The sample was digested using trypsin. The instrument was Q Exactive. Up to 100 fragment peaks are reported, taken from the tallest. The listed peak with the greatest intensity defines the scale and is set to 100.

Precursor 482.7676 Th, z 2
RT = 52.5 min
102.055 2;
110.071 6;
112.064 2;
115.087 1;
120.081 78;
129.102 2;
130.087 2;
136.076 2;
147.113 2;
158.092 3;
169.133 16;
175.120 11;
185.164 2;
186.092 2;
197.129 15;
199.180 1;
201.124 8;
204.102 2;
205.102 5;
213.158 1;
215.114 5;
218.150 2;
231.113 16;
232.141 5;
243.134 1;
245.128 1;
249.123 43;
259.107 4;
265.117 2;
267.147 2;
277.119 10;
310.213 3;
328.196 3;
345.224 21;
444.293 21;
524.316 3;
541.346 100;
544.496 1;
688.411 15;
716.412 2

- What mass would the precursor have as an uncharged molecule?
  By the relation M = (m/z − 1.00728) × 2, M is 963.521 Da.

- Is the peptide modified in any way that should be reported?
  No modification to report.

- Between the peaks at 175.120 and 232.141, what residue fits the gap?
  The spacing comes out at 57.021. That corresponds to glycine (G), residue mass 57.021.

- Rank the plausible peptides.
  EFFPVIGR (prob. 0.99)

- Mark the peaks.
  y1 = 175.120; y2 = 232.141; y3 = 345.224; y4 = 444.293; y5 = 541.346; y6 = 688.411; b2 = 277.119; y1-NH3 = 158.092; y2-NH3 = 215.114; y3-NH3 = 328.196; y5-NH3 = 524.316; b2-H2O = 259.107; a1 = 102.055; a2 = 249.123; internal-PV-CO = 169.133; internal-VI-CO = 185.164; internal-PV = 197.129; internal-VI = 213.158; internal-FP = 245.128; internal-PVI = 310.213; immonium F = 120.081